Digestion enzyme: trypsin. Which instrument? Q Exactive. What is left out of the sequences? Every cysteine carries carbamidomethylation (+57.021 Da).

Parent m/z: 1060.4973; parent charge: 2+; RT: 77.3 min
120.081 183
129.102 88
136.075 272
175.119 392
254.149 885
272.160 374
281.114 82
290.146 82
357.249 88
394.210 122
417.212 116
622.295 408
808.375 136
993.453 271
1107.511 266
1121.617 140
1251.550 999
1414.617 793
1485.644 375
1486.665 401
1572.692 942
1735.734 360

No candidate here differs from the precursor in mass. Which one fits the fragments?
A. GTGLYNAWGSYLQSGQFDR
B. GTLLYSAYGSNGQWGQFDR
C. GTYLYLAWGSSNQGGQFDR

It's B: GTLLYSAYGSNGQWGQFDR. b and y ions with a match: 3 for A, 12 for B and 3 for C.

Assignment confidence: 99%
Fragment assignments: y1 +R 175.119, y2 +D 290.146, y5 +GQF 622.295, y6 +W 808.375, y8 +GQ 993.453, y9 +N 1107.511, y11 +GS 1251.550, y12 +Y 1414.617, y13 +A 1485.644, y14 +S 1572.692, y15 +Y 1735.734, b3 +GTL 272.160, b3-H2O 254.149, immonium F 120.081, immonium Y 136.075